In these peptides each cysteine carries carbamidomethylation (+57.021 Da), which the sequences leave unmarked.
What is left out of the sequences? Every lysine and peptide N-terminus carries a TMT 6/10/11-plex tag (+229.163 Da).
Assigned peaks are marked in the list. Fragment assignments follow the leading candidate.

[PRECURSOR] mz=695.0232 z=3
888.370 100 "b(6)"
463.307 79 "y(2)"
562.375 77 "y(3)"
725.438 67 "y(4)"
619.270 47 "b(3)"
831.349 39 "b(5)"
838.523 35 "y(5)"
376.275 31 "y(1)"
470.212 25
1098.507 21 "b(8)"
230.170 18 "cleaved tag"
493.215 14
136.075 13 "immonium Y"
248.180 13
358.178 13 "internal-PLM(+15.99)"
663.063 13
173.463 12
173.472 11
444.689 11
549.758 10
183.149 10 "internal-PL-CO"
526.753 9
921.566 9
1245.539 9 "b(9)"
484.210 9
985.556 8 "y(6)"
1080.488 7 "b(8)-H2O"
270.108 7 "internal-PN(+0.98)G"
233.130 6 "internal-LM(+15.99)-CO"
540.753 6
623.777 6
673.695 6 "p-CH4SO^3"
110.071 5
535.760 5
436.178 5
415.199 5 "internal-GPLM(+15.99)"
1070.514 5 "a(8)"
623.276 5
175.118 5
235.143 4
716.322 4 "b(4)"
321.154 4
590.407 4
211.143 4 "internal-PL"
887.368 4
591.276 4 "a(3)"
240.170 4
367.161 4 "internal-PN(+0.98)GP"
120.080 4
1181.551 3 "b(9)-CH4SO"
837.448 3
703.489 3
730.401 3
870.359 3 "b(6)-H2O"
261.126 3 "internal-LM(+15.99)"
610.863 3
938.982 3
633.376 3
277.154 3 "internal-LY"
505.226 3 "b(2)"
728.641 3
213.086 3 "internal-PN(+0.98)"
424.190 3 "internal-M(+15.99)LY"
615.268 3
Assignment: DCNPN(+0.98)GPLM(+15.99)LYVSK
Posterior probability: 0.99
Competing matches: nothing close
Monoisotopic mass: 2082.0531 Da
Precursor mass error: -2.6 ppm
Intensity explained: 74%
Backbone bonds with an ion: 11 of 13
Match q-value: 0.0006
Protein match: Elongation factor 2 (CTHT_0033570, G0S5T7)
Position in protein: 373-386
Organism: Chaetomium thermophilum
Observed mass: 2082.048 Da
Residues whose order the peaks leave open: D1-C2, P7-L8

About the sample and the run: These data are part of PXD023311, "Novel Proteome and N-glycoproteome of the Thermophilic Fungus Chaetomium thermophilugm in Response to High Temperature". The origin of the sample is Thermochaetoides thermophila. Sample details: strain: CGMCC 3.17990; material: mycelium; medium: CCM medium; time: 3 days growth; temperature: 30, 50 and 55 °C mixed in one TMT set; fraction: 1. The proteins had been digested by trypsin. MS2 spectra: HCD, acquired on Q Exactive Plus.